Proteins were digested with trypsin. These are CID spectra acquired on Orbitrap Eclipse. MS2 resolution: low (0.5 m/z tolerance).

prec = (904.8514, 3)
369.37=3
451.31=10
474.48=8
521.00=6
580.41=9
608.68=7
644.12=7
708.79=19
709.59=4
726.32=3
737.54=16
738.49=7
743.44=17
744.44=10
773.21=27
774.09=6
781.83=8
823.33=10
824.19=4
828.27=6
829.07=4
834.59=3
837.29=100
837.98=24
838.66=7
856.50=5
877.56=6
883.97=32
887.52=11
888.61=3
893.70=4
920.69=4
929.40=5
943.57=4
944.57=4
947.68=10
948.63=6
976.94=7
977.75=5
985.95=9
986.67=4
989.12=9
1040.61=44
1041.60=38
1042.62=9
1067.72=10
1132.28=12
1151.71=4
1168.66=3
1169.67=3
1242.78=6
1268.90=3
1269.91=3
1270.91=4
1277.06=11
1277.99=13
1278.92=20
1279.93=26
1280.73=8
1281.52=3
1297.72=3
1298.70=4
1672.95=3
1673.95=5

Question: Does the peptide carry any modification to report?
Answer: Yes, a TMTpro tag on the N-terminus, a TMTpro tag on K1 and a TMTpro tag on K16.

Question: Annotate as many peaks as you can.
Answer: 451.31 [y1+ +K[+304.2071]], 580.41 [y2+ +E], 743.44 [y3+ +Y], 856.50 [y4+ +L], 943.57 [y5+ +S], 1040.61 [y6+ +P], 521.00 [y6++], 1168.66 [y7+ +Q], 1297.72 [y8+ +E], 737.54 [b1+ +[+304.2071]-K[+304.2071]], 369.37 [b1++], 834.59 [b2+ +P], 947.68 [b3+ +L], 474.48 [b3++], 644.12 [b7++], 708.79 [b8++ +E], 773.21 [b9++ +E], 1672.95 [b10+ +Q], 837.29 [b10++], 985.95 [b13++ +PSL], 726.32 [y3-NH3+], 1151.71 [y7-NH3+], 1268.90 [b7-H2O+], 738.49 [b1+ iso1], 744.44 [y3+ iso1], 948.63 [b3+ iso1]

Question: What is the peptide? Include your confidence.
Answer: {"[+304.2071]-K[+304.2071]PLPGNAEEQPSLYEK[+304.2071]": "very strong"}

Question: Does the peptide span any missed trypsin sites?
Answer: The peptide contains none.

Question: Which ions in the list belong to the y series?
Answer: y1, y2, y3, y4, y5, y6, y7 and y8.

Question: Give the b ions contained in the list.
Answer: b1, b2, b3, b7, b8, b9, b10 and b13.

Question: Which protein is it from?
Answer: Novel acetylcholine receptor chaperone (TMEM35A, Q53FP2), residues 143 to 158.